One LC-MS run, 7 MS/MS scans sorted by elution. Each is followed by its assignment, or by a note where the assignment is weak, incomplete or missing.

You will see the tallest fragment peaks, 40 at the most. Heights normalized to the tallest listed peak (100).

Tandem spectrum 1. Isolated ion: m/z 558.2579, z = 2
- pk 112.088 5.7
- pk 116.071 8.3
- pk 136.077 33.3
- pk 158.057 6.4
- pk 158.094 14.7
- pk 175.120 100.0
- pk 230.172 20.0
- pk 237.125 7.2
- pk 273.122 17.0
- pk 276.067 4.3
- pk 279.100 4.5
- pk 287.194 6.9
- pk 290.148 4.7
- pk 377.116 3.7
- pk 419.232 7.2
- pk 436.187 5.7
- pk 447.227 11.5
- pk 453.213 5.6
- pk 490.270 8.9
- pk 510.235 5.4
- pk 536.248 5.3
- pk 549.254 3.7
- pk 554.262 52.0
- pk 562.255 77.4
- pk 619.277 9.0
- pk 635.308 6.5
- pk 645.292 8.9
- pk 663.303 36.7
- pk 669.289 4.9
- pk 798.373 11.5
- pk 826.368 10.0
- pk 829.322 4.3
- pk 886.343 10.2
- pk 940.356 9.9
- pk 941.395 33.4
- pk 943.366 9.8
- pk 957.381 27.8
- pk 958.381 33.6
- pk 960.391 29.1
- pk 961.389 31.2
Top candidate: (+229.16)-GC(+57.02)DTYDR 99%
Elemental formula: C42[13C]4H71N12[15N]O17S
Calculated monoisotopic mass: 1114.4916 Da
Protein match: NADH-quinone oxidoreductase subunit D (nuoD, Q24UB8)
Organism: Desulfitobacterium hafniense
Residues the ladder does not order: none
Interpreted peaks:
- pk 112.088 5.7 [Imm-R-NH3]
- pk 116.071 8.3 [unassigned]
- pk 136.077 33.3 [Imm-Y]
- pk 158.057 6.4 [unassigned]
- pk 158.094 14.7 [y1-NH3]
- pk 175.120 100.0 [y1]
- pk 230.172 20.0 [intact tag]
- pk 237.125 7.2 [unassigned]
- pk 273.122 17.0 [y2-NH3]
- pk 276.067 4.3 [int C(+57.02)D]
- pk 279.100 4.5 [int YD]
- pk 287.194 6.9 [b1]
- pk 290.148 4.7 [y2]
- pk 377.116 3.7 [int C(+57.02)DT]
- pk 419.232 7.2 [a2]
- pk 436.187 5.7 [y3-NH3]
- pk 447.227 11.5 [b2]
- pk 453.213 5.6 [y3]
- pk 490.270 8.9 [unassigned]
- pk 510.235 5.4 [unassigned]
- pk 536.248 5.3 [y4-H2O]
- pk 549.254 3.7 [prec-H2O²⁺]
- pk 554.262 52.0 [y4]
- pk 562.255 77.4 [b3]
- pk 619.277 9.0 [unassigned]
- pk 635.308 6.5 [a4]
- pk 645.292 8.9 [b4-H2O]
- pk 663.303 36.7 [b4]
- pk 669.289 4.9 [y5]
- pk 798.373 11.5 [a5]
- pk 826.368 10.0 [b5]
- pk 829.322 4.3 [y6]
- pk 886.343 10.2 [unassigned]
- pk 940.356 9.9 [unassigned]
- pk 941.395 33.4 [b6]
- pk 943.366 9.8 [unassigned]
- pk 957.381 27.8 [unassigned]
- pk 958.381 33.6 [unassigned]
- pk 960.391 29.1 [unassigned]
- pk 961.389 31.2 [unassigned]

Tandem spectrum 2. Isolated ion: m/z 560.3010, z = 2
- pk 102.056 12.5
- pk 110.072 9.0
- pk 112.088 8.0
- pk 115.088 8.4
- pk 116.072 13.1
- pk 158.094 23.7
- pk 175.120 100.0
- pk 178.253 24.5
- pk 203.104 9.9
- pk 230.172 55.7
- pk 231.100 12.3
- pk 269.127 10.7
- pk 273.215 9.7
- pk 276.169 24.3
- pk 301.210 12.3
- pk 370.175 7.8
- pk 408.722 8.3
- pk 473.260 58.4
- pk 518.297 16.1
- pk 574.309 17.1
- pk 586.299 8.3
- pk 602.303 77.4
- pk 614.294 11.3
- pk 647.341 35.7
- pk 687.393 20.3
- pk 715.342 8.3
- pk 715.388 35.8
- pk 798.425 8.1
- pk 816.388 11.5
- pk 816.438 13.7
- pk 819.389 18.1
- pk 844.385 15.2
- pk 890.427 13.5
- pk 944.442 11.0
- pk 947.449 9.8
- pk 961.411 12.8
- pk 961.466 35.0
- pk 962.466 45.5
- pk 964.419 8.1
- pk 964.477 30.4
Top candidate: (+229.16)-AGDEITER 99%
Elemental formula: C43[13C]4H79N12[15N]O18
Calculated monoisotopic mass: 1118.5771 Da
Protein match: Cell division protein (Dhaf_2994, B8FYU4)
Organism: Desulfitobacterium hafniense
Residues the ladder does not order: G2-D3
Interpreted peaks:
- pk 102.056 12.5 [Imm-E]
- pk 110.072 9.0 [unassigned]
- pk 112.088 8.0 [Imm-R-NH3]
- pk 115.088 8.4 [unassigned]
- pk 116.072 13.1 [unassigned]
- pk 158.094 23.7 [y1-NH3]
- pk 175.120 100.0 [y1]
- pk 178.253 24.5 [unassigned]
- pk 203.104 9.9 [int TE-CO]
- pk 230.172 55.7 [intact tag]
- pk 231.100 12.3 [int TE]
- pk 269.127 10.7 [unassigned]
- pk 273.215 9.7 [a1]
- pk 276.169 24.3 [unassigned]
- pk 301.210 12.3 [b1]
- pk 370.175 7.8 [unassigned]
- pk 408.722 8.3 [unassigned]
- pk 473.260 58.4 [b3]
- pk 518.297 16.1 [y4]
- pk 574.309 17.1 [a4]
- pk 586.299 8.3 [unassigned]
- pk 602.303 77.4 [b4]
- pk 614.294 11.3 [unassigned]
- pk 647.341 35.7 [y5]
- pk 687.393 20.3 [a5]
- pk 715.342 8.3 [unassigned]
- pk 715.388 35.8 [b5]
- pk 798.425 8.1 [b6-H2O]
- pk 816.388 11.5 [unassigned]
- pk 816.438 13.7 [b6]
- pk 819.389 18.1 [y7]
- pk 844.385 15.2 [unassigned]
- pk 890.427 13.5 [unassigned]
- pk 944.442 11.0 [unassigned]
- pk 947.449 9.8 [unassigned]
- pk 961.411 12.8 [unassigned]
- pk 961.466 35.0 [unassigned]
- pk 962.466 45.5 [unassigned]
- pk 964.419 8.1 [unassigned]
- pk 964.477 30.4 [unassigned]

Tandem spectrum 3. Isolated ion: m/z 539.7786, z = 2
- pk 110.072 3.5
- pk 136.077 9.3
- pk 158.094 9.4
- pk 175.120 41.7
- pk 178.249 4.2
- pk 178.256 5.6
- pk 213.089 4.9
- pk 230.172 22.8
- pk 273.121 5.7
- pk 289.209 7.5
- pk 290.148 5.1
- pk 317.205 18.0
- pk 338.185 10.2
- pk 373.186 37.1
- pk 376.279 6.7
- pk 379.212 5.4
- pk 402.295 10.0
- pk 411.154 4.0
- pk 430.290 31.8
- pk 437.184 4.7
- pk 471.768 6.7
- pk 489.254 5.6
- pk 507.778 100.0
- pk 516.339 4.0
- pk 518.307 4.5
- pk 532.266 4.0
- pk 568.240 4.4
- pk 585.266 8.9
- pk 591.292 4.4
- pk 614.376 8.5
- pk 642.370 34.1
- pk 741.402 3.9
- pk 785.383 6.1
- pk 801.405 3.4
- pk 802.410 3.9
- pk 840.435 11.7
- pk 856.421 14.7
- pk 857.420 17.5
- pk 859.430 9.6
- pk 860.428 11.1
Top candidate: (+229.16)-SLPDM(+15.99)DR 99%
Elemental formula: C41[13C]4H76N11[15N]O16S
Calculated monoisotopic mass: 1077.5327 Da
Protein match: AAA+ ATPase domain-containing protein (Dhaf_3284, B8G2F2)
Organism: Desulfitobacterium hafniense
Residues the ladder does not order: P3-D4
Interpreted peaks:
- pk 110.072 3.5 [unassigned]
- pk 136.077 9.3 [unassigned]
- pk 158.094 9.4 [y1-NH3]
- pk 175.120 41.7 [y1]
- pk 178.249 4.2 [unassigned]
- pk 178.256 5.6 [unassigned]
- pk 213.089 4.9 [unassigned]
- pk 230.172 22.8 [intact tag]
- pk 273.121 5.7 [y2-NH3]
- pk 289.209 7.5 [a1]
- pk 290.148 5.1 [y2]
- pk 317.205 18.0 [b1]
- pk 338.185 10.2 [unassigned]
- pk 373.186 37.1 [y3-CH4SO]
- pk 376.279 6.7 [unassigned]
- pk 379.212 5.4 [unassigned]
- pk 402.295 10.0 [a2]
- pk 411.154 4.0 [unassigned]
- pk 430.290 31.8 [b2]
- pk 437.184 4.7 [y3]
- pk 471.768 6.7 [unassigned]
- pk 489.254 5.6 [unassigned]
- pk 507.778 100.0 [prec-CH4SO²⁺]
- pk 516.339 4.0 [unassigned]
- pk 518.307 4.5 [unassigned]
- pk 532.266 4.0 [unassigned]
- pk 568.240 4.4 [unassigned]
- pk 585.266 8.9 [y5-CH4SO]
- pk 591.292 4.4 [unassigned]
- pk 614.376 8.5 [a4]
- pk 642.370 34.1 [b4]
- pk 741.402 3.9 [unassigned]
- pk 785.383 6.1 [unassigned]
- pk 801.405 3.4 [unassigned]
- pk 802.410 3.9 [unassigned]
- pk 840.435 11.7 [b6-CH4SO]
- pk 856.421 14.7 [unassigned]
- pk 857.420 17.5 [unassigned]
- pk 859.430 9.6 [unassigned]
- pk 860.428 11.1 [unassigned]

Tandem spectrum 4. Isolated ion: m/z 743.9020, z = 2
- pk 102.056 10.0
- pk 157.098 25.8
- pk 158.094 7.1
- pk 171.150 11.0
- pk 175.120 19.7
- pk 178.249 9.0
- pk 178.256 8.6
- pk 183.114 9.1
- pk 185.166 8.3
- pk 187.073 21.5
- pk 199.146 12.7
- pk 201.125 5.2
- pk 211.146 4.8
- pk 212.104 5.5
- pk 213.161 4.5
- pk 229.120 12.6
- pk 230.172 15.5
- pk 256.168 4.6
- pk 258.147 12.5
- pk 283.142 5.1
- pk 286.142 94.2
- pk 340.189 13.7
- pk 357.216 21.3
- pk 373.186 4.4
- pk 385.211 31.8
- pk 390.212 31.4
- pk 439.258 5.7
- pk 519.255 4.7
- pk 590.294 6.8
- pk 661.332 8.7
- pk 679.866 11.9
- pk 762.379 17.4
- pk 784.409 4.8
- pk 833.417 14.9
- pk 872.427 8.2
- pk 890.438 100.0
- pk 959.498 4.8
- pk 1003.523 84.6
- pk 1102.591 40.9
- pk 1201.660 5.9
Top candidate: VGEVVIGATAAEGGTR 99%
Elemental formula: C62H107N19O23
Calculated monoisotopic mass: 1485.7787 Da
Protein match: CO dehydrogenase/acetyl-CoA synthase delta subunit, TIM barrel (Dhaf_2793, B8FX98)
Organism: Desulfitobacterium hafniense
Residues the ladder does not order: V1-G2, G13-T15
Interpreted peaks:
- pk 102.056 10.0 [Imm-E]
- pk 157.098 25.8 [b2]
- pk 158.094 7.1 [y1-NH3]
- pk 171.150 11.0 [int VV-CO]
- pk 175.120 19.7 [y1]
- pk 178.249 9.0 [unassigned]
- pk 178.256 8.6 [unassigned]
- pk 183.114 9.1 [unassigned]
- pk 185.166 8.3 [int VI-CO]
- pk 187.073 21.5 [int GE]
- pk 199.146 12.7 [int VV]
- pk 201.125 5.2 [int EV-CO]
- pk 211.146 4.8 [unassigned]
- pk 212.104 5.5 [unassigned]
- pk 213.161 4.5 [int VI]
- pk 229.120 12.6 [int EV]
- pk 230.172 15.5 [unassigned]
- pk 256.168 4.6 [unassigned]
- pk 258.147 12.5 [a3]
- pk 283.142 5.1 [unassigned]
- pk 286.142 94.2 [b3]
- pk 340.189 13.7 [unassigned]
- pk 357.216 21.3 [a4]
- pk 373.186 4.4 [y4-NH3]
- pk 385.211 31.8 [b4]
- pk 390.212 31.4 [y4]
- pk 439.258 5.7 [unassigned]
- pk 519.255 4.7 [y5]
- pk 590.294 6.8 [y6]
- pk 661.332 8.7 [y7]
- pk 679.866 11.9 [unassigned]
- pk 762.379 17.4 [y8]
- pk 784.409 4.8 [unassigned]
- pk 833.417 14.9 [y9]
- pk 872.427 8.2 [y10-H2O]
- pk 890.438 100.0 [y10]
- pk 959.498 4.8 [unassigned]
- pk 1003.523 84.6 [y11]
- pk 1102.591 40.9 [y12]
- pk 1201.660 5.9 [y13]

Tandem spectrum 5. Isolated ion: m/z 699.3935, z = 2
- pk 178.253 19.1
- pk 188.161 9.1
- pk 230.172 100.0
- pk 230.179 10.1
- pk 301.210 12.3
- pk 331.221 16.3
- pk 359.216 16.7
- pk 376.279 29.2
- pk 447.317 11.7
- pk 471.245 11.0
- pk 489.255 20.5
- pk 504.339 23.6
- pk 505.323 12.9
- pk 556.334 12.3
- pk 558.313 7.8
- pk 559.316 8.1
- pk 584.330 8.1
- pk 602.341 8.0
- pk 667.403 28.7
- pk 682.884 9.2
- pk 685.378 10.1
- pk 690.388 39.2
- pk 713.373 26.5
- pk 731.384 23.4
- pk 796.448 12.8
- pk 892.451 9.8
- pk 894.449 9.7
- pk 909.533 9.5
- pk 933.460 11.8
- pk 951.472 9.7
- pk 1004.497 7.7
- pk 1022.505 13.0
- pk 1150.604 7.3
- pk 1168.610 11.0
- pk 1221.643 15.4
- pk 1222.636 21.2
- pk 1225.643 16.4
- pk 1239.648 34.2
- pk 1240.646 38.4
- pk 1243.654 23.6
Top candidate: (+229.16)-AQEAFDEK(+229.16) selected as M+2 30%
Interpreted peaks:
- pk 178.253 19.1 [unassigned]
- pk 188.161 9.1 [unassigned]
- pk 230.172 100.0 [intact tag]
- pk 230.179 10.1 [unassigned]
- pk 301.210 12.3 [b1]
- pk 331.221 16.3 [unassigned]
- pk 359.216 16.7 [unassigned]
- pk 376.279 29.2 [y1]
- pk 447.317 11.7 [unassigned]
- pk 471.245 11.0 [unassigned]
- pk 489.255 20.5 [unassigned]
- pk 504.339 23.6 [unassigned]
- pk 505.323 12.9 [y2]
- pk 556.334 12.3 [unassigned]
- pk 558.313 7.8 [b3]
- pk 559.316 8.1 [b3 13C]
- pk 584.330 8.1 [unassigned]
- pk 602.341 8.0 [y3-H2O]
- pk 667.403 28.7 [unassigned]
- pk 682.884 9.2 [unassigned]
- pk 685.378 10.1 [unassigned]
- pk 690.388 39.2 [unassigned]
- pk 713.373 26.5 [unassigned]
- pk 731.384 23.4 [unassigned]
- pk 796.448 12.8 [unassigned]
- pk 892.451 9.8 [unassigned]
- pk 894.449 9.7 [unassigned]
- pk 909.533 9.5 [unassigned]
- pk 933.460 11.8 [unassigned]
- pk 951.472 9.7 [unassigned]
- pk 1004.497 7.7 [unassigned]
- pk 1022.505 13.0 [unassigned]
- pk 1150.604 7.3 [unassigned]
- pk 1168.610 11.0 [unassigned]
- pk 1221.643 15.4 [unassigned]
- pk 1222.636 21.2 [unassigned]
- pk 1225.643 16.4 [unassigned]
- pk 1239.648 34.2 [unassigned]
- pk 1240.646 38.4 [unassigned]
- pk 1243.654 23.6 [unassigned]

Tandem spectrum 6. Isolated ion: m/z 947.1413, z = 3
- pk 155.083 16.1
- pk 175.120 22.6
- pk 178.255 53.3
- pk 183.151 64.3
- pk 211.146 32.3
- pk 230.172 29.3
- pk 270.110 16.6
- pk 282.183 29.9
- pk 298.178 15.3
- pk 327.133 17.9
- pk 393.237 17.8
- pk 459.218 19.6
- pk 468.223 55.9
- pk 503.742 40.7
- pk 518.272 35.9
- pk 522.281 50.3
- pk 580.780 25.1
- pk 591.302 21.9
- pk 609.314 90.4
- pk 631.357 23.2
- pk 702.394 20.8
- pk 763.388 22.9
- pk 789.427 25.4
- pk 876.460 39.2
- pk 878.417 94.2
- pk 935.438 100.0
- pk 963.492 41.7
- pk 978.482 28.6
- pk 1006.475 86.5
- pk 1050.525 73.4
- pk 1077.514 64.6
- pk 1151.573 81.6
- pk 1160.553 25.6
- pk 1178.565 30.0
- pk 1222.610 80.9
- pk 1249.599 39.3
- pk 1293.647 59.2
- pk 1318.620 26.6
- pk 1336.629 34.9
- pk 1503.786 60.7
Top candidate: (+229.16)-YESPGN(+0.98)GAATASPIAATSSSSALGANTR 50%; else (+229.16)-YESPGN(+0.98)GAATASPIAATSSSSAIGANTR 50%
The sequence fits with Ile and with Leu.
Interpreted peaks (first sequence):
- pk 155.083 16.1 [int PG]
- pk 175.120 22.6 [y1]
- pk 178.255 53.3 [unassigned]
- pk 183.151 64.3 [int PI-CO]
- pk 211.146 32.3 [int PI]
- pk 230.172 29.3 [intact tag]
- pk 270.110 16.6 [int PGN(+0.98)]
- pk 282.183 29.9 [int PIA]
- pk 298.178 15.3 [int SPI]
- pk 327.133 17.9 [int PGN(+0.98)G]
- pk 393.237 17.8 [b1]
- pk 459.218 19.6 [unassigned]
- pk 468.223 55.9 [unassigned]
- pk 503.742 40.7 [unassigned]
- pk 518.272 35.9 [y5]
- pk 522.281 50.3 [b2]
- pk 580.780 25.1 [unassigned]
- pk 591.302 21.9 [b3-H2O]
- pk 609.314 90.4 [b3]
- pk 631.357 23.2 [y6]
- pk 702.394 20.8 [y7]
- pk 763.388 22.9 [b5]
- pk 789.427 25.4 [y8]
- pk 876.460 39.2 [y9]
- pk 878.417 94.2 [b6]
- pk 935.438 100.0 [b7]
- pk 963.492 41.7 [y10]
- pk 978.482 28.6 [a8]
- pk 1006.475 86.5 [b8]
- pk 1050.525 73.4 [y11]
- pk 1077.514 64.6 [b9]
- pk 1151.573 81.6 [y12]
- pk 1160.553 25.6 [b10-H2O]
- pk 1178.565 30.0 [b10]
- pk 1222.610 80.9 [y13]
- pk 1249.599 39.3 [b11]
- pk 1293.647 59.2 [y14]
- pk 1318.620 26.6 [b12-H2O]
- pk 1336.629 34.9 [b12]
- pk 1503.786 60.7 [y16]

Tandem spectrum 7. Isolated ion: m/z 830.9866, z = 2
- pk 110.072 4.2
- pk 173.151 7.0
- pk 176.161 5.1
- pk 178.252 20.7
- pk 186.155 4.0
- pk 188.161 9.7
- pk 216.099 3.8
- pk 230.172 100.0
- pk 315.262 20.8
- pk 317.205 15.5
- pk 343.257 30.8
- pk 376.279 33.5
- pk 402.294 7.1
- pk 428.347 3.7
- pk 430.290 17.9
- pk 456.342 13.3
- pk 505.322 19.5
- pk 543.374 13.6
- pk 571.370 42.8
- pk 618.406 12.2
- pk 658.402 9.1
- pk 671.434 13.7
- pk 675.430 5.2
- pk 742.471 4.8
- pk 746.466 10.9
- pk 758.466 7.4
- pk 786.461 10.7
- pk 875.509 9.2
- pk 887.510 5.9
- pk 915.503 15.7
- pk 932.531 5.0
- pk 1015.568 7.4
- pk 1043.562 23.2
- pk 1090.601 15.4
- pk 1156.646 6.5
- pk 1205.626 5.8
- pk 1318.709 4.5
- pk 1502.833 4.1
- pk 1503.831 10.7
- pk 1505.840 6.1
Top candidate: (+229.16)-LLDSQEQIEK(+229.16) 99%
Elemental formula: C67[13C]8H127N15[15N]2O24
Calculated monoisotopic mass: 1659.9449 Da
Protein match: Chemotaxis protein CheA (Dhaf_4155, B8FTS1)
Organism: Desulfitobacterium hafniense
Residues the ladder does not order: none
Interpreted peaks:
- pk 110.072 4.2 [unassigned]
- pk 173.151 7.0 [unassigned]
- pk 176.161 5.1 [unassigned]
- pk 178.252 20.7 [unassigned]
- pk 186.155 4.0 [unassigned]
- pk 188.161 9.7 [unassigned]
- pk 216.099 3.8 [int SQ]
- pk 230.172 100.0 [intact tag]
- pk 315.262 20.8 [a1]
- pk 317.205 15.5 [unassigned]
- pk 343.257 30.8 [b1]
- pk 376.279 33.5 [y1]
- pk 402.294 7.1 [unassigned]
- pk 428.347 3.7 [a2]
- pk 430.290 17.9 [unassigned]
- pk 456.342 13.3 [b2]
- pk 505.322 19.5 [y2]
- pk 543.374 13.6 [a3]
- pk 571.370 42.8 [b3]
- pk 618.406 12.2 [y3]
- pk 658.402 9.1 [b4]
- pk 671.434 13.7 [unassigned]
- pk 675.430 5.2 [unassigned]
- pk 742.471 4.8 [unassigned]
- pk 746.466 10.9 [y4]
- pk 758.466 7.4 [a5]
- pk 786.461 10.7 [b5]
- pk 875.509 9.2 [y5]
- pk 887.510 5.9 [a6]
- pk 915.503 15.7 [b6]
- pk 932.531 5.0 [unassigned]
- pk 1015.568 7.4 [a7]
- pk 1043.562 23.2 [b7]
- pk 1090.601 15.4 [y7]
- pk 1156.646 6.5 [b8]
- pk 1205.626 5.8 [y8]
- pk 1318.709 4.5 [y9]
- pk 1502.833 4.1 [unassigned]
- pk 1503.831 10.7 [unassigned]
- pk 1505.840 6.1 [unassigned]

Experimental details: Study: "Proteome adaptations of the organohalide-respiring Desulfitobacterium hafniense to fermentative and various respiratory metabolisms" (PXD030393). Species sampled: Desulfitobacterium hafniense DCB-2. Experimental condition: strain: DCB-2; material: cells; extract: OFF-Gel peptide fraction; fraction: 01. The proteins underwent trypsin digestion. The mass spectrometer used was Orbitrap Fusion Lumos, with HCD as the fragmentation method.